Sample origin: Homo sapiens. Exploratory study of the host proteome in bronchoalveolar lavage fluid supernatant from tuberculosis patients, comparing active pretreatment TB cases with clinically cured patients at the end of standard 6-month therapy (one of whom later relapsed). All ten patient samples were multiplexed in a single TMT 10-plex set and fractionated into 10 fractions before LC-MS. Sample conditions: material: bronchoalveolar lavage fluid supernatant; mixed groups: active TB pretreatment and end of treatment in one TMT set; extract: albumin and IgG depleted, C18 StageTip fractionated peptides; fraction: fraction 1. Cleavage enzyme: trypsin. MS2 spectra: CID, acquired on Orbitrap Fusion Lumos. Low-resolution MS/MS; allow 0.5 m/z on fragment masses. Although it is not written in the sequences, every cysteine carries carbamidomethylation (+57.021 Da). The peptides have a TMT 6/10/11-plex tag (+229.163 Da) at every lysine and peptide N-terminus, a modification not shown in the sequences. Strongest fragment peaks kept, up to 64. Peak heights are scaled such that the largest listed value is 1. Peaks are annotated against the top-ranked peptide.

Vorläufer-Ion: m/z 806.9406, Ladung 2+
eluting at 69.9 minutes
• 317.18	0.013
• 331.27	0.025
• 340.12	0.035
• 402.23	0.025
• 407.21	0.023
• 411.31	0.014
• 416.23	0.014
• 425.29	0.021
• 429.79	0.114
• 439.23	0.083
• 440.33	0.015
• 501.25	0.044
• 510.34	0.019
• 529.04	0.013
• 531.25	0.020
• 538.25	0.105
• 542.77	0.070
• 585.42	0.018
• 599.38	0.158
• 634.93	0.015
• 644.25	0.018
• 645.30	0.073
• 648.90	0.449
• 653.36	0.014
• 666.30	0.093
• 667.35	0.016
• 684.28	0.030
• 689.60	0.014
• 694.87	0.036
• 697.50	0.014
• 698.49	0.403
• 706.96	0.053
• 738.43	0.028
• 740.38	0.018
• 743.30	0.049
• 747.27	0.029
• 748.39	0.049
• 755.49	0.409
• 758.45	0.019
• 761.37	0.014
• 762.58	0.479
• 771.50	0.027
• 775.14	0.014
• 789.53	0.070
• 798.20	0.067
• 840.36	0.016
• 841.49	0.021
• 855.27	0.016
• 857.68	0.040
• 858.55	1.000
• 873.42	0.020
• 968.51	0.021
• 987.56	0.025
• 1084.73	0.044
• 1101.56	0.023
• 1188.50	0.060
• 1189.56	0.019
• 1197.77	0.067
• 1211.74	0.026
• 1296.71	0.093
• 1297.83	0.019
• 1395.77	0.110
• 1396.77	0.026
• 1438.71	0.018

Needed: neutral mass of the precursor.
Evaluating 2 × (m/z − 1.00728) gives 1611.867 Da.

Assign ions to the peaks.
317.18 [y3], 416.23 [y4], 501.25 [b2], 599.38 [b8++], 648.90 [b9++], 698.49 [b10++], 738.43 [y7-NH3], 743.30 [b4], 755.49 [y7], 762.58 [b11++], 798.20 [prec-H2O++], 841.49 [b5-NH3], 858.55 [b5], 1084.73 [b7], 1197.77 [b8], 1296.71 [b9], 1297.83 [b9 13C], 1395.77 [b10], 1396.77 [b10 13C]

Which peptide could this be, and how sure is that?
RDIEDPEIVVQA
Confidence: almost certain, 99%

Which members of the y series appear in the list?
y3, y4 and y7.

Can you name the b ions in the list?
b2, b4, b5, b7, b8, b9, b10 and b11.